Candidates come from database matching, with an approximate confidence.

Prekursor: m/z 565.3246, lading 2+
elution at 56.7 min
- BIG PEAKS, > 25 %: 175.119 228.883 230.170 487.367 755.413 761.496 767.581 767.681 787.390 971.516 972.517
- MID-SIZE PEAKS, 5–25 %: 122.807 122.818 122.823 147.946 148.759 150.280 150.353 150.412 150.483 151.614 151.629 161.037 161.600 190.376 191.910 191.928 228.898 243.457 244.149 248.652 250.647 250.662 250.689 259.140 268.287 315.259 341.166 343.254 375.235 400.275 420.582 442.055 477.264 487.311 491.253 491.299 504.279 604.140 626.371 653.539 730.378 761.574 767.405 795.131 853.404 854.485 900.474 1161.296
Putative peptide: [TMT6plex]-LGPEEVTR 99%
Calculated mass: 1128.6342 Da; Precursor mass error: +0.4 ppm; Intensity explained: 30%; Cleavages seen: 6 of 7; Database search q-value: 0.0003; Source protein: DNA-directed RNA polymerase subunit beta (rpoB, A0AAQ2MYH5); Position in protein: 801-808
Fragment matches: y1 (175.119); intact tag (230.170); y2-NH3 (259.140); a1 (315.259); b1 (343.254); y3 (375.235); b2 (400.275); y4 (504.279); b4 (626.371); y6 (730.378); b5 (755.413); y7 (787.390); b6 (854.485)

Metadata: organism=Lacticaseibacillus rhamnosus. Sample details: strain: BS-Pro-8 (KCTC 15876BP); material: bacterial vesicles (extracellular vesicles and cell-derived vesicles, pooled); method: TMT 6-plex, nano-LC C18, Orbitrap Exploris 480; tmt channels: extracellular vesicles and cell-derived vesicles. Digestion: trypsin. The fragmentation method was HCD.